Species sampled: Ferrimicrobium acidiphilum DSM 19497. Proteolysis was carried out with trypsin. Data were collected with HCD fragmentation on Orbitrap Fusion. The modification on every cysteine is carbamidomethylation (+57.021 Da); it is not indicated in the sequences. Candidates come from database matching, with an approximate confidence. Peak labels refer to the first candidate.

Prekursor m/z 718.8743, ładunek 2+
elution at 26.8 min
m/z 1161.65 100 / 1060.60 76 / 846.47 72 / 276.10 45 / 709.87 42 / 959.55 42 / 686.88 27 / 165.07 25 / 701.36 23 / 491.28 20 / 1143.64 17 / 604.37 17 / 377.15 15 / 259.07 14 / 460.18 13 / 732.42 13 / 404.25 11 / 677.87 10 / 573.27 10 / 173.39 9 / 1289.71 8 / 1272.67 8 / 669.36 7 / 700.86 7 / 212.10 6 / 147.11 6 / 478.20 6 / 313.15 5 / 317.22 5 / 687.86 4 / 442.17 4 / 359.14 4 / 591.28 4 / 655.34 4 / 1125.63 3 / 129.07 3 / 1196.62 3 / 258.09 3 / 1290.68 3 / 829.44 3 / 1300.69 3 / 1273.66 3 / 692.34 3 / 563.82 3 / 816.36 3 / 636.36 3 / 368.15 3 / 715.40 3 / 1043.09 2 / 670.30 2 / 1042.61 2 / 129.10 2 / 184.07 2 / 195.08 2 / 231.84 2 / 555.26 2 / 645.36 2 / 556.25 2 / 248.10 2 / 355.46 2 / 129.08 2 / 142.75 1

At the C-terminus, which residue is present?
K, lysine.

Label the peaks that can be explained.
147.11	y1 +K
317.22	y3 +GL
404.25	y4 +S
491.28	y5 +S
604.37	y6 +L
732.42	y7 +Q
846.47	y8 +N
959.55	y9 +I
1060.60	y10 +T
1161.65	y11 +T
1289.71	y12 +Q
645.36	y12++
276.10	b2 +M[Oxidation]Q
377.15	b3 +T
478.20	b4 +T
591.28	b5 +I
129.10	y1-H2O
715.40	y7-NH3
829.44	y8-NH3
1143.64	y11-H2O
1272.67	y12-NH3
212.10	b2-CH4SO
258.09	b2-H2O
259.07	b2-NH3
313.15	b3-CH4SO
359.14	b3-H2O
460.18	b4-H2O
573.27	b5-H2O
816.36	b7-NH3
686.88	parent-CH4SO++
709.87	parent-H2O++

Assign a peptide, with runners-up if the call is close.
#1 M[Oxidation]QTTINQLSSGLK (confidence 0.99)